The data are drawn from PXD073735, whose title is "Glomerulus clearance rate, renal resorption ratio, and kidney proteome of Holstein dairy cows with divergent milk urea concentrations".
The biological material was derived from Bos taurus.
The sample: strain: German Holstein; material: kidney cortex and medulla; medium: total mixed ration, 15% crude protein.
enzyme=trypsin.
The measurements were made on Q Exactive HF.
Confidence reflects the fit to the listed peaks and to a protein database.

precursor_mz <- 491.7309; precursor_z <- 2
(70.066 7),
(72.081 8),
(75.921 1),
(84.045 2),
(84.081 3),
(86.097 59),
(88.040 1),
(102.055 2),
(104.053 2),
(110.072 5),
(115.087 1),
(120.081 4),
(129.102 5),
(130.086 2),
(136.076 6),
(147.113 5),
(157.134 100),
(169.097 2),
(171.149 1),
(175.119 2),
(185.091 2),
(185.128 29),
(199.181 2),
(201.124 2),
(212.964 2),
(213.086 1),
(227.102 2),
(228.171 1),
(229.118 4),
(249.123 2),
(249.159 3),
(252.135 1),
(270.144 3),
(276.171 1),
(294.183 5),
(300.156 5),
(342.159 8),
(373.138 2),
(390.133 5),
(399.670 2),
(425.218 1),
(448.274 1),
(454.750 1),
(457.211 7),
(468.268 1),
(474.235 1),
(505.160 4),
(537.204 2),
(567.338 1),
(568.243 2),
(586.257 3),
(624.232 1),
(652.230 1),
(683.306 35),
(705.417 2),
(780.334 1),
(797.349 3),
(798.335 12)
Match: AIDPEM(diox)FK - 90%
Modified residues: dioxidation on M6 | Mass error: -0.5 ppm | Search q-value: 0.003
Matched peaks: 147.113 [y1] | 294.183 [y2] | 457.211 [y3] | 586.257 [y4] | 683.306 [y5] | 342.159 [y5^2+] | 798.335 [y6] | 399.670 [y6^2+] | 185.128 [b2] | 300.156 [b3] | 129.102 [y1-18] | 130.086 [y1-17] | 276.171 [y2-18] | 568.243 [y4-18] | 157.134 [a2] | 185.091 [int DP-28] | 201.124 [int ID-28] | 213.086 [int DP] | 227.102 [int PE] | 229.118 [int ID] | 390.133 [int PEM(diox)] | 505.160 [int DPEM(diox)] | 537.204 [int PEM(diox)F] | 70.066 [immonium P] | 84.045 [immonium E-18] | 84.081 [immonium K-17] | 86.097 [immonium L/I] | 88.040 [immonium D] | 102.055 [immonium E] | 104.053 [immonium M] | 120.081 [immonium F]